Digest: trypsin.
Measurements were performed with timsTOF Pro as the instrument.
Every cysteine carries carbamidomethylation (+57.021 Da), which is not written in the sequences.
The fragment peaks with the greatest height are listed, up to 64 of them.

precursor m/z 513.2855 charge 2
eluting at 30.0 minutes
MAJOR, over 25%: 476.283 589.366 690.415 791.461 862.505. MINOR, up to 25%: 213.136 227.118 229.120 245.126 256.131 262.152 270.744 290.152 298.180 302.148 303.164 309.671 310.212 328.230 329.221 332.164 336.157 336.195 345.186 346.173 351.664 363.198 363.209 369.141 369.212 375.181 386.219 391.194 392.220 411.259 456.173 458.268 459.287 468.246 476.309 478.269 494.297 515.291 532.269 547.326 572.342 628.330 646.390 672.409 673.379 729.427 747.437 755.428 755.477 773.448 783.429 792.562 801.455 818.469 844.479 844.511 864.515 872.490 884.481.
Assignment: YATTIITSR
ID confidence: very strong
Modifications: none
Theoretical neutral mass: 1024.5553 Da
Intensity explained: 63%
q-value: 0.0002
Precursor neutral mass: 1024.556 Da
Fragment matches: y2-NH3 = 245.126, y2 = 262.152, b3 = 336.157, y3-H2O = 345.186, y3-NH3 = 346.173, y3 = 363.198, y4-H2O = 458.268, y4 = 476.283, b5-H2O = 532.269, y5-NH3 = 572.342, y5 = 589.366, y6-H2O = 672.409, y6 = 690.415, y7-H2O = 773.448, y7 = 791.461, y8-H2O = 844.479, y8 = 862.505